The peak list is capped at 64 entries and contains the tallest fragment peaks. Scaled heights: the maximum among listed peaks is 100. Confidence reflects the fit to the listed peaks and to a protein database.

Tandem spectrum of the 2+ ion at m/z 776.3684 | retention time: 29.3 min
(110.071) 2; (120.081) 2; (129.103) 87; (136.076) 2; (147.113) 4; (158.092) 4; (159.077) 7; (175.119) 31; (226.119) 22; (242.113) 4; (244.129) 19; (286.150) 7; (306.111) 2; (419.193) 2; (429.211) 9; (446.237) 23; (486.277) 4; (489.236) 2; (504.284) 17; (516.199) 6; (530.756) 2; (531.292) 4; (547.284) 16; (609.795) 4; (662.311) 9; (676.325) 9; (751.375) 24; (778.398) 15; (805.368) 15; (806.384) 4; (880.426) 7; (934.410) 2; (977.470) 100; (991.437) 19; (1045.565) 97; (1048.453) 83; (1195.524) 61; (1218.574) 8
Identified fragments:
175.119 y1 +R
446.237 y4 +PSS
547.284 y5 +T
676.325 y6 +E
805.368 y7 +E
934.410 y8 +E
991.437 y9 +G
1048.453 y10 +G
1195.524 y11 +F
662.311 y12++ +K
504.284 b4
158.092 y1-NH3
429.211 y4-NH3
486.277 b4-H2O
244.129 DK internal
120.081 F immonium
Peptide candidates:
  LDKFGGEEETPSSR | 99%
Formula: C65H102N18O26 | Intensity explained: 44% | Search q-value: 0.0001 | Measured neutral mass: 1550.722 Da | Order taken from the database: L1-D2, P11-S13

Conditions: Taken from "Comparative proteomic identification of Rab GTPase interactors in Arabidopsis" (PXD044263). The sample originates from Arabidopsis thaliana. Sample details: strain: Col-0; material: roots; treatment: naphthyl acetic acid; dose: 5 µM; time: 3 days after treatment (17 days growth); medium: 0.3x Murashige and Skoog, 1% sucrose, liquid; extract: anti-GFP co-immunoprecipitation of crosslinked microsomes. Enzyme: trypsin. The instrument was Q Exactive.